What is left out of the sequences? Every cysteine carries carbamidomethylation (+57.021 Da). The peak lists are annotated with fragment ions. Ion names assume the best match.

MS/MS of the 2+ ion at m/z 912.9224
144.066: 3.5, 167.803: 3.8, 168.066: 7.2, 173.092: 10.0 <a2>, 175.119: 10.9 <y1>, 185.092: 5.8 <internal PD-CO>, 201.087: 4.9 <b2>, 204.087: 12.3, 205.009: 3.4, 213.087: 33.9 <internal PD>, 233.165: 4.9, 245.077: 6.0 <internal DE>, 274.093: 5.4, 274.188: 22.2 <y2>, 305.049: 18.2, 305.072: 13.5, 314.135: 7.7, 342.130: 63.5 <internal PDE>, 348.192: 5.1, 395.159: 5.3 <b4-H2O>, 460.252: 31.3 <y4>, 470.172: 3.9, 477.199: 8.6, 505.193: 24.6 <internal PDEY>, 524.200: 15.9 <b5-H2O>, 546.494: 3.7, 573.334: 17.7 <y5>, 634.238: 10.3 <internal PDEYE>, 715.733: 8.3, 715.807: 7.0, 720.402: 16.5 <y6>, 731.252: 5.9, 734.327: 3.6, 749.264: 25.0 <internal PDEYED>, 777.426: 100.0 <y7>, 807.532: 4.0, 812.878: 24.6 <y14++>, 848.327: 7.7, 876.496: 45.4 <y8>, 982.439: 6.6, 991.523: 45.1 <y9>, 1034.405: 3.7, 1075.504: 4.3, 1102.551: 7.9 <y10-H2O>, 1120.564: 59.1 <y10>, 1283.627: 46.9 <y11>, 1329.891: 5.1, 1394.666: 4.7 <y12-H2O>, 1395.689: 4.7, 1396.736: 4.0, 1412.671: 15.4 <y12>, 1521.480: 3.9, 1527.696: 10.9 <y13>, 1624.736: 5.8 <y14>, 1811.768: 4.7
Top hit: EAPDEYEDVGFIGEVR [high]
Modified residues: none
Theoretical neutral mass: 1823.8214 Da
Mass error: +4.9 ppm
Bonds covered: 13 of 15
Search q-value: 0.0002
Species: Mus musculus
Measured neutral mass: 1823.830 Da

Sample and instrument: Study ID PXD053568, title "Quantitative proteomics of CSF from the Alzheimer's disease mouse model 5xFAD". The sample is from Mus musculus. The sample: material: cerebrospinal fluid. Cleavage enzyme: trypsin. Spectra were acquired by HCD fragmentation; the instrument was Q Exactive HF.